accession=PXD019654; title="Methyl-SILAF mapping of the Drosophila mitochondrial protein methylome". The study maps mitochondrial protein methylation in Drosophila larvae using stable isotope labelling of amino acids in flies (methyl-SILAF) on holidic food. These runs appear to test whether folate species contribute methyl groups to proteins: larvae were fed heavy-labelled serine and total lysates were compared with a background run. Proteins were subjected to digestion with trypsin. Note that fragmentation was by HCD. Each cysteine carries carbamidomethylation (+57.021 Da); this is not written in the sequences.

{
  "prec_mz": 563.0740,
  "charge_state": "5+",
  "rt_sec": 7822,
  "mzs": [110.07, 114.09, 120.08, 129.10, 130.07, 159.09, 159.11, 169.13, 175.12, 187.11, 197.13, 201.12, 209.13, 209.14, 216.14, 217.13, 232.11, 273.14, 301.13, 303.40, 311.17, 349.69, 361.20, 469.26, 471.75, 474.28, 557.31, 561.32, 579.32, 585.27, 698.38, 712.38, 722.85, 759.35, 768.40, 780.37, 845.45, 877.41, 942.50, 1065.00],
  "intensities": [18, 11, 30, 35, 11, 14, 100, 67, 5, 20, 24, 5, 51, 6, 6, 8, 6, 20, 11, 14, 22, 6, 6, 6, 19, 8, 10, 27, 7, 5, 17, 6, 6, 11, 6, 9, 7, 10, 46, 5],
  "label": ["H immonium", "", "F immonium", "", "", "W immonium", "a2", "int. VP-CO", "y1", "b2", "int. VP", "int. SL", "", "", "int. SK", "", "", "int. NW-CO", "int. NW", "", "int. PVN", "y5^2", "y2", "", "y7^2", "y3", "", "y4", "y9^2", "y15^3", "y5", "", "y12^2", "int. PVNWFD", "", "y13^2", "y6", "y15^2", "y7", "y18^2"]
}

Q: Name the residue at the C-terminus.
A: Arginine, written R.

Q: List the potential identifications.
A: SVPVNWFDIGHDGDDSKPFHSLWR
Match confidence: 99%

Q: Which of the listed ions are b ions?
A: b2.

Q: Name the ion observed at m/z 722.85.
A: The peak at m/z 722.85 is assigned to y12^2, which represents the last 12 residues (GDDSKPFHSLWR), charge 2+.